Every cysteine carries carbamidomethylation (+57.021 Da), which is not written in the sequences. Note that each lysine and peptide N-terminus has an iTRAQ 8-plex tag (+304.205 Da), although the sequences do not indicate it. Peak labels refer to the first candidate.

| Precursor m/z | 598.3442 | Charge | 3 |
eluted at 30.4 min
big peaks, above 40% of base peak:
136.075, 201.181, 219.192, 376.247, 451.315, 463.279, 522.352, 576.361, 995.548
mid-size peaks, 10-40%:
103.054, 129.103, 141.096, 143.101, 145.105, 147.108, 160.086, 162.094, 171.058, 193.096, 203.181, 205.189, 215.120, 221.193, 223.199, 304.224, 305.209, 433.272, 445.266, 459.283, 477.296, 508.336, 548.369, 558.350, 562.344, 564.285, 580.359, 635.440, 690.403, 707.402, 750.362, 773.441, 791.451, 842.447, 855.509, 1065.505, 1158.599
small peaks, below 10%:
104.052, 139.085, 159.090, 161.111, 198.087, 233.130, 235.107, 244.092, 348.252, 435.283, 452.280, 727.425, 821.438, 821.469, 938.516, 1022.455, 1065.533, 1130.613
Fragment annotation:
y1	451.315
y2	522.352
y3	635.440
y5	855.509
b1	376.247
b2	477.296
b3	576.361
b4	690.403
b5	791.451
b6	938.516
b7	995.548
b8	1158.599
b2-H2O	459.283
b3-H2O	558.350
b5-H2O	773.441
a1	348.252
a3	548.369
a8	1130.613
immonium Y	136.075
cleaved tag	305.209
Putative peptide: ATVNTFGYIAK (0.90)
Modified residues: only the fixed ones
Precursor error: -13.2 ppm
Explained intensity: 48%
Backbone bonds with an ion: 10 of 10
Source protein: Splicing factor 3B subunit 1 (Sf3b1, Q99NB9)
Observed mass: 1792.011 Da
Residues whose order the peaks leave open: none
Probable co-eluting peptide: ASLMNEDFEK (3+), giving b2 463.279, y2 580.359, b4 707.402, y3 727.425, b5 821.438, y4 842.447, b7 1065.505

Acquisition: Derived from Mus musculus. Recorded for this sample: material: cultured fibroblast cells; time: 24 h treatment; medium: DMEM with 10% fetal bovine serum; mixed in run: normal NIH-3T3 and Ras-transformed NIH-3T3 cells treated with vehicle (DMSO), geldanamycin, PU-H71 or pochoxime A. Peptides were produced with trypsin as the protease. The instrument was TripleTOF 5600.